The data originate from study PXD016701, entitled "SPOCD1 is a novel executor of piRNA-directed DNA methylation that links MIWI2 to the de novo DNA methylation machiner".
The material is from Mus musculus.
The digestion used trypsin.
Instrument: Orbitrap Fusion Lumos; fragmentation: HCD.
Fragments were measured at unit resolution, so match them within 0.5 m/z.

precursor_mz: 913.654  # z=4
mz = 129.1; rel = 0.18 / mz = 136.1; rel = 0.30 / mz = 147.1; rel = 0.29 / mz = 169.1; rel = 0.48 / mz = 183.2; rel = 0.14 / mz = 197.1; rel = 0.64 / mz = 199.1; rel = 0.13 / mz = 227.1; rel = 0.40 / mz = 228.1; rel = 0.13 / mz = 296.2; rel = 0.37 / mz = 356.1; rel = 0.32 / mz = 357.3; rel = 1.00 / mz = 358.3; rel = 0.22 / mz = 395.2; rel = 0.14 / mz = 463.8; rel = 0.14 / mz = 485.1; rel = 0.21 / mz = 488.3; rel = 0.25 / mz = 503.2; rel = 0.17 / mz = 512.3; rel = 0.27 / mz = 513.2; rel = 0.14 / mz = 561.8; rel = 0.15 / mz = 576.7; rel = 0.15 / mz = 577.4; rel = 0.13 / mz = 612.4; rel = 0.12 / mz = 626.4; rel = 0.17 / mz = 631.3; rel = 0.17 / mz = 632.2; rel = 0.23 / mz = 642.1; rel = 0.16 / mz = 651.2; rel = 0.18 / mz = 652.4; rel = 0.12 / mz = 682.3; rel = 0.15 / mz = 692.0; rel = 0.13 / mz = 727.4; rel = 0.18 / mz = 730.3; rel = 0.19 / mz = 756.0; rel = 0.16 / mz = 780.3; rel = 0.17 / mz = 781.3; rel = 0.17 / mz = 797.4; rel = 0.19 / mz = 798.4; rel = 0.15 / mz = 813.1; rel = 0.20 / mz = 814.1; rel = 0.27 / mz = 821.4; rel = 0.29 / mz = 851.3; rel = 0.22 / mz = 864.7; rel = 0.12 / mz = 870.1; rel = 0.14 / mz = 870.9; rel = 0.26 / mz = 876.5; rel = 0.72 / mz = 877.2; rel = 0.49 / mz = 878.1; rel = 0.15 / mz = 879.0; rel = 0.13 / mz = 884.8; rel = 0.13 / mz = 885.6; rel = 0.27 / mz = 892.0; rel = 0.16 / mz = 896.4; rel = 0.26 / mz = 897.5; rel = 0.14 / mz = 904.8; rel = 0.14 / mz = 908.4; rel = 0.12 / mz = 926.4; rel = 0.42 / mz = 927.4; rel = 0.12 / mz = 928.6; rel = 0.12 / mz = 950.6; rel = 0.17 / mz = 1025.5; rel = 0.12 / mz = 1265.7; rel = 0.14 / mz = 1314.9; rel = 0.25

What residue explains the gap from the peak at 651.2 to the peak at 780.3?
The residue matching the gap of 129.1 is glutamate (E), residue mass 129.0.

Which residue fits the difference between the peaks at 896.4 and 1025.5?
The gap comes to 129.1. The residue that fits is glutamate (E), residue mass 129.0.

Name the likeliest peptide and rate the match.
VPVVKEEDEPEEEDEEEMGHAETYAEYMPIK
Estimated confidence: 0.99

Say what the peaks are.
[(129.1, "y1-H2O"), (136.1, "imm(Y)"), (147.1, "y1"), (169.1, "a2"), (197.1, "b2"), (296.2, "b3"), (357.3, "y3"), (358.3, "y3 isotope"), (395.2, "b4"), (488.3, "y4"), (561.8, "b10++"), (626.4, "b11++"), (651.2, "y5"), (780.3, "y6"), (813.1, "b14++"), (851.3, "y7"), (876.5, "y22+++ or y15-H2O++"), (885.6, "y15++"), (896.4, "b8"), (897.5, "b8 isotope"), (1025.5, "b9"), (1265.7, "y21++")]

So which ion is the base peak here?
At m/z 357.3 the ion is y3, which denotes the last 3 residues (PIK), charge 1+.

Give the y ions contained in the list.
y1, y3, y4, y5, y6, y7, y15 and y21.

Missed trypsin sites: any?
1, after K5.

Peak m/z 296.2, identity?
m/z 296.2 is due to b3, that is, the first 3 residues (VPV), charge 1+.